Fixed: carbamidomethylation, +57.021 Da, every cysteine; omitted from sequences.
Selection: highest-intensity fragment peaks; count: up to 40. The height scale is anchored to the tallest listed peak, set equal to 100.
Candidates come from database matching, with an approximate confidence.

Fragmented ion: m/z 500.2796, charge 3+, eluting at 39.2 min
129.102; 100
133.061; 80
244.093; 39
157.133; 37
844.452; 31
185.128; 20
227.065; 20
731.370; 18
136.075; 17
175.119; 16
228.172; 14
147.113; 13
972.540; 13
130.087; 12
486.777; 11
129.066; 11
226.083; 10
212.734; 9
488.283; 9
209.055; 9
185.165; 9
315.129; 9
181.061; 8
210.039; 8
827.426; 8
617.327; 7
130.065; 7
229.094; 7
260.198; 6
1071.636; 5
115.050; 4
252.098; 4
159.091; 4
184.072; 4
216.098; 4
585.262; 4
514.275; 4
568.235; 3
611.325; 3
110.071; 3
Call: DQAIVKLNENNLK
Estimated confidence: 99%
Next best: nothing close
Mods: none
Formula: C64H111N19O22
Mass error: +1.2 ppm
Explained intensity: 52%
Cleavages seen: 9 of 12
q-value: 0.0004
Precursor neutral mass: 1497.817 Da
Stretches of unproven order: D1-Q2, I4-V5
Labelled peaks: y1-H2O 129.102, y1-NH3 130.087, y1 147.113, a2 216.098, b2-H2O 226.083, b2-NH3 227.065, b2 244.093, y2 260.198, b3 315.129, y8++ 486.777, y4 488.283, y5 617.327, y6 731.370, y7-NH3 827.426, y7 844.452, y8 972.540

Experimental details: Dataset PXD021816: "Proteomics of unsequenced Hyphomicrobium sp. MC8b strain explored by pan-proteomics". Source species: Hyphomicrobium sp. MC8b. Recorded for this sample: strain: MC8b; material: cells; medium: mineral minimal medium; time: exponential phase; genome: PRJEB40967. The proteins had been digested by trypsin. The mass spectrometer used for acquisition was Q Exactive HF.